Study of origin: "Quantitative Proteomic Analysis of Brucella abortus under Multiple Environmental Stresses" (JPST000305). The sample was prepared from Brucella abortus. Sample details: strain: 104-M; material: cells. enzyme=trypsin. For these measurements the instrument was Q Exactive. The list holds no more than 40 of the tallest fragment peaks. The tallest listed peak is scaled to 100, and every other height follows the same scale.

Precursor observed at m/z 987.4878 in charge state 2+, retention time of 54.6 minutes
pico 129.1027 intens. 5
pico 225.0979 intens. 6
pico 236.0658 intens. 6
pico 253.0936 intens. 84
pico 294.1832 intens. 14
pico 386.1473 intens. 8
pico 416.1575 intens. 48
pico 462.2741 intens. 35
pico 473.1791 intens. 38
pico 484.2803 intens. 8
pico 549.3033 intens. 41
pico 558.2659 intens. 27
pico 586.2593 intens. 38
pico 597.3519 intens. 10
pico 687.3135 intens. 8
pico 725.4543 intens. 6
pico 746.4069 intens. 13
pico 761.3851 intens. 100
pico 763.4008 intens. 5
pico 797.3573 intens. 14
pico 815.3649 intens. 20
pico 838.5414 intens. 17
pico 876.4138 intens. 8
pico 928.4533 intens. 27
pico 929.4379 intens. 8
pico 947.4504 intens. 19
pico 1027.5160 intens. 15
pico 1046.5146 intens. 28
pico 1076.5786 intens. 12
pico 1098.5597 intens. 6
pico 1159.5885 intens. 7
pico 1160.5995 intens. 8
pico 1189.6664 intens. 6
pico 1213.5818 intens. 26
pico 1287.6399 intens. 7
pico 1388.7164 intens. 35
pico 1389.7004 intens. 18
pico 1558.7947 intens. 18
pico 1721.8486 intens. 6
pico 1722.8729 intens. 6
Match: DHYGITQIVADPDSPAFK
Conf.: confident, 99%
Chemical formula: C89H132N22O29; Precursor mass error: +4.0 ppm; Intensity explained: 86%; Backbone bonds with an ion: 13 of 17; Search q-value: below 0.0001; Source protein: Aspartate--tRNA(Asp/Asn) ligase (aspS, Q57DZ8); Protein positions: 43-60; Residues the ladder does not order: D1-H2, P12-D13, P15-A16, F17-K18
Matched peaks: 761.39 y7, 253.09 b2, 416.16 b3, 549.30 y5, 473.18 b4, 586.26 b5, 462.27 y4, 1388.72 y13, 1046.51 y10, 928.45 b8, 558.27 a5, 1213.58 b11, 815.36 b7, 947.45 y9, 1558.79 y15, 1027.52 b9, 797.36 b7-H2O, 294.18 y2, 929.44 y9-H2O, 687.31 b6, 876.41 y8, 1160.60 y11 isotope, 1159.59 y11, 1287.64 y12, 1098.56 b10, 1721.85 y16, 225.10 a2, 129.10 y1-H2O